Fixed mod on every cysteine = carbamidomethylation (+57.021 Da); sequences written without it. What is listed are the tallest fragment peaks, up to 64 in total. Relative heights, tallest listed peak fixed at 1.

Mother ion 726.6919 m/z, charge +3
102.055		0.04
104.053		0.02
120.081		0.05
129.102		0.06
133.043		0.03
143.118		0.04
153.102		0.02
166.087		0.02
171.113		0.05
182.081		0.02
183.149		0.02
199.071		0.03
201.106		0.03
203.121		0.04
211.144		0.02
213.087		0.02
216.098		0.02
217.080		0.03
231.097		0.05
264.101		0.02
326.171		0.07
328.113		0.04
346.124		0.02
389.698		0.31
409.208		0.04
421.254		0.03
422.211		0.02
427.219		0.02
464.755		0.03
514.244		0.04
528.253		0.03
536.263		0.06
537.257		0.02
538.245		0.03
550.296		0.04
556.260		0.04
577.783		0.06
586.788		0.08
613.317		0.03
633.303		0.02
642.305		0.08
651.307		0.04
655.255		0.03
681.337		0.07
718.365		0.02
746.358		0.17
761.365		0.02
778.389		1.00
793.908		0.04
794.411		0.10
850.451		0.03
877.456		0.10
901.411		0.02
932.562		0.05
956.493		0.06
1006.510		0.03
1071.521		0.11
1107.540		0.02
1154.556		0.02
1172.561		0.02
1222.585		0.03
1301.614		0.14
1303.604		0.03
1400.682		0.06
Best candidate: VACTRGTPLDTEVPMERVF - 0.99
Modified residues: only the fixed ones
Elemental formula: C93H152N26O30S2
Monoisotopic mass: 2177.0609 Da
Matched intensity: 81%
Backbone bonds with an ion: 12 of 18
Organism: Homo sapiens
Neutral mass: 2177.054 Da
Fragment annotation:
ion	m/z
E immonium	102.055
M immonium	104.053
F immonium	120.081
C(cam) immonium	133.043
a2	143.118
b2-H2O	153.102
y1	166.087
b2	171.113
int. PL-CO	183.149
int. DT-H2O	199.071
int. PL	211.144
int. TE-H2O	213.087
int. DT	217.080
int. TE	231.097
int. PLD	326.171
int. DTE-H2O	328.113
int. DTE	346.124
y6++	389.698
y3	421.254
b8++	422.211
int. TPLD	427.219
int. PMER	514.244
b10++	536.263
y4	550.296
int. PLDTE	556.260
b11-H2O++	577.783
b11++	586.788
b12-H2O++	642.305
b12++	651.307
y5	681.337
a7	718.365
b7	746.358
y6-NH3	761.365
y6	778.389
y7	877.456
b9	956.493
b10	1071.521
y9	1107.540
b11-H2O	1154.556
b11	1172.561
b12	1301.614
b13	1400.682

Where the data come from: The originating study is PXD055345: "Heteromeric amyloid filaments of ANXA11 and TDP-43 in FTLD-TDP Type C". This sample is of Homo sapiens origin. Sample conditions: material: prefrontal cortex, sarkosyl-insoluble filament extract; clinical group: FTLD-TDP type C; extract: sarkosyl-insoluble, chymotrypsin digest; fraction: 5. Proteolytic enzyme: chymotrypsin. Note that the data were acquired on Q Exactive Plus with HCD fragmentation.